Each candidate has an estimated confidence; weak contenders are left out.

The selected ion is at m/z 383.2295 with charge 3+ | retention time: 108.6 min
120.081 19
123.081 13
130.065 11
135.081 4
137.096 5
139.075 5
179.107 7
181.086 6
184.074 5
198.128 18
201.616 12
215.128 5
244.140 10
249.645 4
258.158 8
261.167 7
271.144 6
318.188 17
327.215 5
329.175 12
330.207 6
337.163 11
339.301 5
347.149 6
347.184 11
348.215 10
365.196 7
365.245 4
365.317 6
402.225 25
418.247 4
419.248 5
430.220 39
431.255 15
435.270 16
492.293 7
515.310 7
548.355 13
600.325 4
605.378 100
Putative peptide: RSWLGLRFL
Probability: 99%
Molecular formula: C55H86N16O11; Calculated mass: 1146.6662 Da; Share of listed intensity explained: 49%; Cleavages seen: 5 of 8; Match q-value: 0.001; Organism: Homo sapiens; Residues whose order the peaks leave open: R1-S2, R7-L9
Peak annotations: {"605.378": "y(5)", "430.220": "b(3)", "402.225": "a(3)", "120.081": "imm(F)", "435.270": "y(3)", "548.355": "y(4)", "244.140": "b(2)", "327.215": "internal-GLR", "600.325": "b(5)", "418.247": "y(3)-NH3"}

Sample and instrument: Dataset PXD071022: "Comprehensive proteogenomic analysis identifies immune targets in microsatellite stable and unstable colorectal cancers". The sample under study is from Homo sapiens. The sample: material: primary tumor tissue (colon); clinical group: colorectal adenocarcinoma; extract: HLA class I peptides (W6/32 immunoprecipitation). No protease was used to prepare these peptides. The instrument in this experiment was Orbitrap Ascend.